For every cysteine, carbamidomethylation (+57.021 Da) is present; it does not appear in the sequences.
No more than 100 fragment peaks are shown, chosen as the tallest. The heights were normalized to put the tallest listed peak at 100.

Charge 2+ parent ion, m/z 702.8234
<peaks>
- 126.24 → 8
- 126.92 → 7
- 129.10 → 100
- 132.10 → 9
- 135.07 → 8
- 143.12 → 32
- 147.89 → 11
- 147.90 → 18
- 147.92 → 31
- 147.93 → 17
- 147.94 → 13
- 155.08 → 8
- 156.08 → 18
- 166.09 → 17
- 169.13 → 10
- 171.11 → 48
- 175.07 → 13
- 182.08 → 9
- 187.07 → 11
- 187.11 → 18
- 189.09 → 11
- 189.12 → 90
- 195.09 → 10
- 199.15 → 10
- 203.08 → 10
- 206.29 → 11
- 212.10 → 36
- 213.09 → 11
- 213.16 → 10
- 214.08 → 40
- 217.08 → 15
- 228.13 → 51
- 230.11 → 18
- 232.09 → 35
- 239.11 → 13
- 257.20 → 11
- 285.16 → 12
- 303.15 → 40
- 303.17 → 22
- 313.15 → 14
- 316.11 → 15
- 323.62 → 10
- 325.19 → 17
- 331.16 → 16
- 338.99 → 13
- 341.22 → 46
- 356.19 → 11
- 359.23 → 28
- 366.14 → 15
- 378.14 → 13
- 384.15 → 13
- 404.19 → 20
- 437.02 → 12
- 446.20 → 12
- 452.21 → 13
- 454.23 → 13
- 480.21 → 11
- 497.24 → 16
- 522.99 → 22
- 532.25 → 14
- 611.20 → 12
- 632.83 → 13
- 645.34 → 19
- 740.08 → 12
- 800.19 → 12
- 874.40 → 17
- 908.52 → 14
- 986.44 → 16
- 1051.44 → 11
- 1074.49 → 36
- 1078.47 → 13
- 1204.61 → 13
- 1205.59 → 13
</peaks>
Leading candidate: SSGVAEDNLQTHF
Confidence: confident
Mods: none; Monoisotopic mass: 1403.6317 Da; Matched intensity: 27%; Bond coverage: 9 of 12; Precursor neutral mass: 1403.632 Da; Peptide ends: one end was not made by the enzyme; Order not fixed by the main ion series: A5-E6, D7-N8
Fragment matches: y1 166.09, b2 175.07, b3-H2O 214.08, int. GVA 228.13, b3 232.09, y2 303.15, a4 303.17, b4-H2O 313.15, int. AED 316.11, b4 331.16, int. NLQ 356.19, y3 404.19, y4 532.25, y5 645.34, y7 874.40, y9 1074.49

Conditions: Biological source: Caenorhabditis elegans. Recorded for this sample: strain: syp-4::ha(ie29); gfp::cosa-1(meIs8); genotype: HA-tagged SYP-4, GFP-tagged COSA-1; material: meiotic nuclei from germline; time: young adult (48 hours after L1); medium: peptone-enriched nematode growth medium with E. coli OP50; treatment: bait: anti-HA antibody (SYP-4::HA); extract: anti-HA immunoprecipitation, in-gel digestion. The protease used was chymotrypsin.